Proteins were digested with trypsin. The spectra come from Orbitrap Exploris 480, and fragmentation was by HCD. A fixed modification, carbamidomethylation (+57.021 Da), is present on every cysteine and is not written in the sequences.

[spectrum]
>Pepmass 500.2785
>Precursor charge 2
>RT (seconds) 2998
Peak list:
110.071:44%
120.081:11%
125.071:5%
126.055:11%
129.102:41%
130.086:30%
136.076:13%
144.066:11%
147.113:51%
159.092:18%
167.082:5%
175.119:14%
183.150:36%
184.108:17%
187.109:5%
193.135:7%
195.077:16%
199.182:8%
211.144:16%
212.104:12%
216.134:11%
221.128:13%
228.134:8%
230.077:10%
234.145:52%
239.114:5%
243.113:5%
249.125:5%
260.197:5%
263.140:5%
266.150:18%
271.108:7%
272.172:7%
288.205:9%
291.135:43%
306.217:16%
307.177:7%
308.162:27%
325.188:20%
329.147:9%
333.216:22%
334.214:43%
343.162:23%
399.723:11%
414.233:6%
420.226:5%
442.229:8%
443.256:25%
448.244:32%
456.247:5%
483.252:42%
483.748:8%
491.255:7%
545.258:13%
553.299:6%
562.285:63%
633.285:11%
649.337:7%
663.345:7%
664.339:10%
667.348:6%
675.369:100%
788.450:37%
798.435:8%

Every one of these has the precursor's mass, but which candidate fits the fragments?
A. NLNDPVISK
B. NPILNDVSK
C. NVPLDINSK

The answer is B.

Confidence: 99%
Peak annotations: 129.102 -> y1-H2O | 130.086 -> y1-NH3 | 147.113 -> y1 | 183.150 -> PI-CO internal | 184.108 -> a2 | 187.109 -> VS internal | 195.077 -> b2-NH3 | 211.144 -> PI internal | 212.104 -> b2 | 216.134 -> y2-H2O | 228.134 -> LN internal | 230.077 -> ND internal | 234.145 -> y2 | 307.177 -> b3-H2O | 308.162 -> b3-NH3 | 325.188 -> b3 | 329.147 -> NDV internal | 333.216 -> y3 | 343.162 -> LND internal | 442.229 -> LNDV internal | 443.256 -> y8 2+ | 448.244 -> y4 | 456.247 -> ILND internal | 545.258 -> y5-NH3 | 553.299 -> PILND internal | 562.285 -> y5 | 649.337 -> b6-H2O | 667.348 -> b6 | 675.369 -> y6 | 788.450 -> y7